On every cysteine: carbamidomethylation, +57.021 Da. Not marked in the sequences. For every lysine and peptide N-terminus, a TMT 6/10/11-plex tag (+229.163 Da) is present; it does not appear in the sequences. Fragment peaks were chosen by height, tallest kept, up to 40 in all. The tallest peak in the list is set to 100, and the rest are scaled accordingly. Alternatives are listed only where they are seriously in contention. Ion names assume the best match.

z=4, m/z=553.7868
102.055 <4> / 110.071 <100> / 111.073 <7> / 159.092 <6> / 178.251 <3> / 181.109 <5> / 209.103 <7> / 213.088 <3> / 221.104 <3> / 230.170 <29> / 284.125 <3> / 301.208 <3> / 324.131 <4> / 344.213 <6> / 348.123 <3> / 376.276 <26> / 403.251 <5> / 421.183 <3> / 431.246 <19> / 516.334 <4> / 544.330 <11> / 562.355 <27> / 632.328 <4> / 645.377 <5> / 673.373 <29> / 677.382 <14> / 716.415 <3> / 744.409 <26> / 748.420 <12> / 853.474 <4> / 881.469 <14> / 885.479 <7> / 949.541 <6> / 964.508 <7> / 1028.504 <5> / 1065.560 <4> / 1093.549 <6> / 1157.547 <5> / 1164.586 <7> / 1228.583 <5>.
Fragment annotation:
ion	m/z
imm(E)	102.06
imm(H)	110.07
imm(H)+i	111.07
imm(W)	159.09
internal-AH-CO	181.11
internal-AH	209.10
whole tag	230.17
internal-HAD	324.13
b1	344.21
internal-M[+15.9949]EA	348.12
y1	376.28
a2	403.25
b2	431.25
a3	516.33
b3	544.33
y2	562.36
a4	645.38
b4	673.37
y3	677.38
a5	716.42
b5	744.41
y4	748.42
a6	853.47
b6	881.47
y5	885.48
b7-CH4SO	964.51
b7	1028.50
b8-CH4SO	1093.55
b8	1157.55
b9-CH4SO	1164.59
b9	1228.58
Best hit: NSIEAHM[+15.9949]EAVHADWK
Match confidence: near certain, 99%
Mods: oxidation on M7; Precursor error: +1.5 ppm; Share of listed intensity explained: 93%; Bonds covered: 14 of 14; Taxon: Homo sapiens; Order not fixed by the main ion series: none

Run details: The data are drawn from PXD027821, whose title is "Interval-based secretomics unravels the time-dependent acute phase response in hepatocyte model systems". The origin of the sample is Homo sapiens. The sample: material: secretome (cell culture supernatant). The enzyme used for digestion was trypsin. The measurements were made on Q Exactive.